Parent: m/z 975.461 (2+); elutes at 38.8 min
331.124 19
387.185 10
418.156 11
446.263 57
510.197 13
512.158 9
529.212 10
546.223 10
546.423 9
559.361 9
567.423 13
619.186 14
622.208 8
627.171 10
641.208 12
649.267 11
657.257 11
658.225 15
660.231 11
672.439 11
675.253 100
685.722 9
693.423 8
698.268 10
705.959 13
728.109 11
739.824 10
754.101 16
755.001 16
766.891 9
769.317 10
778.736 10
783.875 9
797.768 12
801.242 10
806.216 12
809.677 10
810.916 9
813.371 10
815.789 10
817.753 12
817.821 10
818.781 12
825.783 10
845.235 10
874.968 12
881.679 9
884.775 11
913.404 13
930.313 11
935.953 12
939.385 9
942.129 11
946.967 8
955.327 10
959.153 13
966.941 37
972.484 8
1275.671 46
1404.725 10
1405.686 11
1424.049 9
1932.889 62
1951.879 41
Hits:
1) SDQSQEPTM[Oxidation]EEILASIR [highly likely, 90%]
Modified residues: oxidation on M9; Chemical formula: C79H132N22O33S; Calculated monoisotopic mass: 1948.9048 Da; Matched intensity: 29%; Bond coverage: 6 of 16; Protein match: Pole-organizing protein popZ (popZ, A0A0H3C7Y4); Position in protein: 2-18; Residues the ladder does not order: S1-Q3, P7-E11, L13-R17
Peak identities:
331.12: b3+
418.16: b4+
546.22: b5+
559.36: y5+
657.26: b6-H2O+
658.23: b6-NH3+
672.44: y6+
675.25: b6+
766.89: y13++
966.94: parent-NH3++
1275.67: y11+
1404.73: y12+

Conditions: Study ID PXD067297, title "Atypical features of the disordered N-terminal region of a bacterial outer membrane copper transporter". The sample was obtained from Caulobacter vibrioides NA1000. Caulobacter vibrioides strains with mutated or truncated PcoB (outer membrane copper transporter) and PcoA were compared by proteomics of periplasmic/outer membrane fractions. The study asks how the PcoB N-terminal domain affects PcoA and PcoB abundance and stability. Experimental condition: strain: NA1000; medium: PYE. Proteins were cut into peptides with trypsin. Instrument of acquisition: timsTOF Pro.